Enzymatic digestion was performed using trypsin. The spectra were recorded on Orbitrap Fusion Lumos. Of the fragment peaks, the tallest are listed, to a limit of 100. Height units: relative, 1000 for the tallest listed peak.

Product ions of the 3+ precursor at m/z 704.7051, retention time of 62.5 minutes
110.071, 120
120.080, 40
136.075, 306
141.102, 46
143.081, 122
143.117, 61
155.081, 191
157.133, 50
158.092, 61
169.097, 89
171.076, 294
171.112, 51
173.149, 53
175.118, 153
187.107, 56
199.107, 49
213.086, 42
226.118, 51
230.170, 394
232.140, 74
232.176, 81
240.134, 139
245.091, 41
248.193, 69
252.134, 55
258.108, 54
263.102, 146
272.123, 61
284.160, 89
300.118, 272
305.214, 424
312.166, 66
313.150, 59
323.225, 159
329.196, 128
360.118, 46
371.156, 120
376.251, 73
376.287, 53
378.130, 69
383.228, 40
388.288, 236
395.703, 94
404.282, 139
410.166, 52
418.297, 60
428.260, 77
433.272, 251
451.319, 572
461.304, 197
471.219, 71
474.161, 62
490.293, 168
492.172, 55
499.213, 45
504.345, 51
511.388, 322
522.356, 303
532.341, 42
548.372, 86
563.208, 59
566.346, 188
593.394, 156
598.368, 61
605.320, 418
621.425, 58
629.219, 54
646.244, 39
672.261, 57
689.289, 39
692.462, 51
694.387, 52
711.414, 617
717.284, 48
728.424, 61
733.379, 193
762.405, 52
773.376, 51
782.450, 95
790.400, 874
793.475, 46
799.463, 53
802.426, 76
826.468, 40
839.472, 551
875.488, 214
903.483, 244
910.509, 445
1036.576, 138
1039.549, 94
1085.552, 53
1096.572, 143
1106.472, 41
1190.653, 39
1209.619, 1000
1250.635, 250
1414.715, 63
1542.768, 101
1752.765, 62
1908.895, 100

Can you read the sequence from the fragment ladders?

In neutral form, the 3+ precursor at m/z 704.7051 has a mass of 2111.093 Da.

The y-ion series, read from the C-terminus, with a start of 19.018 (water plus a proton):
y1 175.118: +156.100 = R
y3 329.196: +154.078 = a mass that would fit G + P
y4 428.260: +99.064 = V
y6 598.368: +170.108 = a mass that would fit A + V, or G + L/I
y7 711.414: +113.046 = P(+15.99)
y8 782.450: +71.036 = A
y9 839.472: +57.022 = G
y10 910.509: +71.037 = A
y11 1039.549: +129.040 = E
y12 1096.572: +57.023 = G
y13 1209.619: +113.047 = P(+15.99)
Step from the last y ion to MH+: 902.48 = an unresolved gap

b ions: N-terminus first, starting mass one proton (1.007):
b1 433.272: +432.265 = Q with the terminal +304.21
b2 490.293: +57.021 = G
b3 605.320: +115.027 = D
b4 733.379: +128.059 = Q
b5 790.400: +57.021 = G
b6 903.483: +113.083 = L/I

Combined: (tmtpro)-QGDQGLP(ox)GEAGAP(ox)[gap 170.108]V[gap 154.078]R. These steps give only the mass of each gap. L = Leu or Ile.

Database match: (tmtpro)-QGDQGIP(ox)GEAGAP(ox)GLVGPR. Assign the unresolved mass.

GL weighs 170.106, for the gap of 170.108.
GP weighs 154.074, for the gap of 154.078.
Total: 2111.093 Da calculated, 2111.093 Da from the precursor.

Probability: 0.90
Identified fragments:
158.092  y1-NH3
175.118  y1
258.108  int GEA
284.160  int GIP(ox)
300.118  int P(ox)GE
305.214  whole tag
312.166  y3-NH3
313.150  int AGAP(ox)
329.196  y3
371.156  int P(ox)GEA
383.228  int P(ox)GLV
428.260  y4
433.272  b1
490.293  b2
499.213  int P(ox)GEAGA
598.368  y6
605.320  b3
694.387  y7-NH3
711.414  y7
733.379  b4
762.405  a5
773.376  b5-NH3
782.450  y8
790.400  b5
839.472  y9
875.488  a6
903.483  b6
910.509  y10
1039.549  y11
1096.572  y12
1209.619  y13